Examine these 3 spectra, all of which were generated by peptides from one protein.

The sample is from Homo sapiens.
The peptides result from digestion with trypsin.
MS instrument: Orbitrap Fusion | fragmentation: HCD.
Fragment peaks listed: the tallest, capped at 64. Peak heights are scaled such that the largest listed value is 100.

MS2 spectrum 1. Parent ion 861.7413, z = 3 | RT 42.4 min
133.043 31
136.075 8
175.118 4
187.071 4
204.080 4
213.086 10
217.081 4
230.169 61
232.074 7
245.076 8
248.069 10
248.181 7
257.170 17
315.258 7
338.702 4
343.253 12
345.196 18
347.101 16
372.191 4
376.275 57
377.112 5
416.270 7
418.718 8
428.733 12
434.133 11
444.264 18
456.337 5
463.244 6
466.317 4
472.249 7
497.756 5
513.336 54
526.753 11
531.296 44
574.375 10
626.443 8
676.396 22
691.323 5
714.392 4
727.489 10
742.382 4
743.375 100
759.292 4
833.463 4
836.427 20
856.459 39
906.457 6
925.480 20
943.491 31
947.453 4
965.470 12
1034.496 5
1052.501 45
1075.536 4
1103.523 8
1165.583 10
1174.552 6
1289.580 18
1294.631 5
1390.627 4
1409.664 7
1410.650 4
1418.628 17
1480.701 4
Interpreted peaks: 133.043: imm(C(cam)); 136.075: imm(Y); 187.071: internal-AD; 204.080: internal-C(cam)A-CO; 213.086: internal-PD; 217.081: internal-SE; 230.169: whole tag; 232.074: internal-C(cam)A; 245.076: internal-DE; 248.069: internal-SC(cam); 257.170: y2^2+; 338.702: y3^2+; 345.196: b1; 347.101: internal-C(cam)AD; 376.275: y1; 377.112: internal-SEC(cam); 416.270: a2; 418.718: y4^2+; 434.133: internal-SC(cam)AD; 444.264: b2; 513.336: y2; 526.753: y6^2+; 531.296: b3; 676.396: y3; 743.375: b5; 836.427: y4; 856.459: b6; 925.480: b7-H2O; 943.491: b7; 947.453: y5-H2O; 965.470: y5; 1034.496: y6-H2O; 1052.501: y6; 1103.523: b8; 1165.583: y7; 1174.552: b9; 1289.580: b10; 1294.631: y8; 1390.627: a11; 1409.664: y9; 1418.628: b11; 1480.701: y10
Call: (tmt)-DVSPDLSC(cam)ADEISEC(cam)YHK(tmt)
Est. probability: 99%

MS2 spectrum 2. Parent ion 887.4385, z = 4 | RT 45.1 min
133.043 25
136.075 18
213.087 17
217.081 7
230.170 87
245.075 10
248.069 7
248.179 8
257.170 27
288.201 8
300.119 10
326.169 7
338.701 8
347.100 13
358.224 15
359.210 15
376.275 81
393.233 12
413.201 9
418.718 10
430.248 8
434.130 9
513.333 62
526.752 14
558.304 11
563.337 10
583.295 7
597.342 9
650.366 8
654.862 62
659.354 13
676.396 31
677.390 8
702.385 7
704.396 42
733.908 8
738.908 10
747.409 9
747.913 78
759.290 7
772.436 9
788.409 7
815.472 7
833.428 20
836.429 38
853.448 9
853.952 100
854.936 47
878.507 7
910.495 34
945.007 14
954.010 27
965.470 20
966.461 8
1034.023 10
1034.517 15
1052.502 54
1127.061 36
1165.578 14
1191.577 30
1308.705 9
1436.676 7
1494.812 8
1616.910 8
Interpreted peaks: 133.043: imm(C(cam)); 136.075: imm(Y); 213.087: internal-PD; 217.081: internal-SE; 230.170: whole tag; 245.075: internal-DE; 248.069: internal-SC(cam); 257.170: y2^2+; 300.119: internal-SPD; 326.169: internal-PDL; 338.701: y3^2+; 347.100: internal-C(cam)AD; 376.275: y1; 393.233: b1; 413.201: internal-SPDL; 418.718: y4^2+; 434.130: internal-SC(cam)AD; 513.333: y2; 526.752: y6^2+; 563.337: b3; 583.295: y7^2+; 650.366: b4; 654.862: b8^2+; 659.354: internal-GEK(tmt)D; 676.396: y3; 704.396: b9^2+; 738.908: b10-H2O^2+; 747.913: b10^2+; 836.429: b6; 853.952: b12^2+; 910.495: b13^2+; 945.007: b14-H2O^2+; 954.010: b14^2+; 965.470: y5; 966.461: y21^3+; 1034.023: b15^2+; 1034.517: b15^2+ isotope; 1052.502: y6; 1127.061: b17^2+; 1165.578: y7; 1191.577: b18^2+; 1308.705: b8; 1494.812: b10
Call: (tmt)-YGISGEK(tmt)DVSPDLSC(cam)ADEISEC(cam)YHK(tmt)
Est. probability: 99%

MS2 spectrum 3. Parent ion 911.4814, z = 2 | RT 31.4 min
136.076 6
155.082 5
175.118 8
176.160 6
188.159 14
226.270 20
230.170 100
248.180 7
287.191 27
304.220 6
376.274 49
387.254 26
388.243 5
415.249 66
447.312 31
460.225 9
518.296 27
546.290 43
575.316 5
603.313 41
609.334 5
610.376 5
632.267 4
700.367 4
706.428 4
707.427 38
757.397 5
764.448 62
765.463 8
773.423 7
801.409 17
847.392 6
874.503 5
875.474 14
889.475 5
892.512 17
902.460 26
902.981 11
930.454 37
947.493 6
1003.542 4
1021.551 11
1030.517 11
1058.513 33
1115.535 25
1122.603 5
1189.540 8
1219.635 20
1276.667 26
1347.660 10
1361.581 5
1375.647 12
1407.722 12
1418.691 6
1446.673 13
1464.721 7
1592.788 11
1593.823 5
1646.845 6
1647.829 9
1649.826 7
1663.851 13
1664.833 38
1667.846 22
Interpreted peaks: 136.076: imm(Y); 155.082: internal-GP; 230.170: whole tag; 287.191: b1; 376.274: y1; 387.254: a2; 415.249: b2; 447.312: y2; 518.296: a3; 546.290: b3; 575.316: a4; 603.313: b4; 610.376: y3; 700.367: b5; 707.427: y4; 764.448: y5; 801.409: b6; 875.474: y6-NH3; 892.512: y6; 902.460: a7; 930.454: b7; 1003.542: y7-H2O; 1021.551: y7; 1030.517: a8; 1058.513: b8; 1115.535: b9; 1122.603: y8; 1219.635: y9; 1276.667: y10; 1347.660: a11; 1375.647: b11; 1407.722: y11; 1418.691: a12; 1446.673: b12
Call: (tmt)-GQMGPTEQGPYAK(tmt)
Est. probability: 99%

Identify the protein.
Chloride channel CLIC-like protein 1 (CLCC1, Q96S66).

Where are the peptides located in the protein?
YGISGEKDVSPDLSCADEISECYHK (46-70), DVSPDLSCADEISECYHK (53-70), GQMGPTEQGPYAK (402-414).

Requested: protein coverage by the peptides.
7% coverage, from 38 of 551 residues.